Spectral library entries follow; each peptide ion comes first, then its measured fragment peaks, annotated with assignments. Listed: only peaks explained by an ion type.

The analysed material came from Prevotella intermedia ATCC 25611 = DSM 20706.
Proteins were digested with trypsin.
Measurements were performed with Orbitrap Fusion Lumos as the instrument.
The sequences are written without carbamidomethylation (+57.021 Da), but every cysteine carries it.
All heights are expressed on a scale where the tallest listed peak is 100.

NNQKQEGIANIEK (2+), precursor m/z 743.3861
101.071	28	imm(Q)
129.102	78	y1-H2O
130.086	37	y1-NH3
147.113	69	y1
212.067	38	b2-NH3
228.134	21	internal NI
229.093	74	b2
257.161	15	internal QK
258.145	59	y2-H2O
276.155	91	y2
340.125	36	b3-NH3
357.152	42	b3
389.240	43	y3
468.219	20	b4-NH3
492.254	23	b9^2
503.282	27	y4
565.316	16	y10^2
574.320	86	y5
596.278	21	b5-NH3
613.305	27	b5
620.337	16	y11-H2O^2
620.829	26	y11-NH3^2
734.874	91	p-NH3^2
799.370	17	b7
873.469	71	y8
912.450	26	b8
983.511	37	y9-H2O
984.502	100	y9-NH3
1001.529	92	y9
1129.622	68	y10
Posterior probability: 0.99

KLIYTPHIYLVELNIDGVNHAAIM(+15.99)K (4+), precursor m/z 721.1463
110.071	21	imm(H)
129.102	100	y1-H2O
136.075	19	imm(Y)
147.112	14	y1
199.180	21	internal LI-CO
200.139	11	internal LN-CO
227.175	11	internal LI
228.134	18	internal LN
229.118	15	internal VE
235.119	18	internal PH
242.186	12	b2
249.160	17	internal IY-CO
277.155	26	internal IY
294.148	22	y2
342.202	10	internal LVE
355.270	10	b3
407.232	11	y3
418.737	12	b7-NH3^2
427.250	64	b7^2
478.269	11	y4
478.753	17	y9^2
483.792	26	b8^2
549.307	14	y5
565.324	35	b9^2
619.381	16	b5
621.866	29	b10^2
622.368	32	y6-CH4SO
649.830	10	y12^2
671.401	12	b11^2
686.366	10	y6
706.372	10	y13^2
716.435	12	b6
735.922	33	b12^2
736.420	36	b12^2+i
800.409	19	y7
820.429	10	y15^2
849.484	10	b14^2
849.985	13	b14^2+i
853.492	34	b7
892.500	12	y9-CH4SO
956.500	24	y9
958.502	16	y17^2
966.574	10	b8
1007.527	27	y10-CH4SO
1071.526	41	y10
1184.609	12	y11
1229.657	12	b22-NH3^2
1298.653	12	y12
Posterior probability: 0.99

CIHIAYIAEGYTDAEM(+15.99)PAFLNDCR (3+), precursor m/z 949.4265
110.071	13	imm(H)
120.080	14	imm(F)
136.075	48	imm(Y)
141.102	6	internal PA-CO
169.097	7	internal PA
175.119	14	y1
201.087	6	internal AE
217.081	6	y3-NH3^2
228.134	7	internal LN
251.150	6	internal IH
316.114	5	internal DAE
335.150	38	y2
411.181	27	b3
450.177	5	y3
496.735	7	y8^2
524.264	16	b4
564.218	11	y4
595.302	28	b5
677.304	21	y5
730.371	6	a6
758.365	26	b6
824.373	25	y6
871.449	24	b7
895.415	8	y7
942.485	17	b8
975.437	8	y8-NH3
992.461	100	y8
1071.525	12	b9
1075.504	10	y9-CH4SO
1128.552	15	b10
1139.500	10	y9
1204.537	7	y10-CH4SO
1275.582	6	y11-CH4SO
1291.609	4	b11
1507.686	4	b13
Posterior probability: 0.99

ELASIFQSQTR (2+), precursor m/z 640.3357
102.055	4	a1
120.080	11	imm(F)
131.081	5	internal AS-CO
141.066	9	internal AS-H2O
157.133	2	internal LA-CO
159.076	3	internal AS
173.128	8	internal SI-CO
175.119	10	y1
185.129	2	internal LA
201.123	3	internal SI
215.139	61	a2
225.123	12	b2-H2O
243.134	27	b2
254.150	8	internal LAS-H2O
259.140	3	y2-NH3
272.161	3	internal LAS
276.135	5	internal FQ
276.167	5	y2
296.160	10	b3-H2O
314.171	7	b3
375.182	2	y6-NH3^2
383.192	21	b4-H2O
401.203	5	b4
404.225	6	y3
474.231	3	y4-NH3
491.257	24	y4
496.277	4	b5-H2O
601.305	2	y5-H2O
602.291	5	y5-NH3
619.315	31	y5
749.359	6	y6-NH3
766.383	100	y6
879.467	21	y7
966.498	38	y8
1019.525	3	y9-H2O
1037.535	41	y9
Posterior probability: 0.99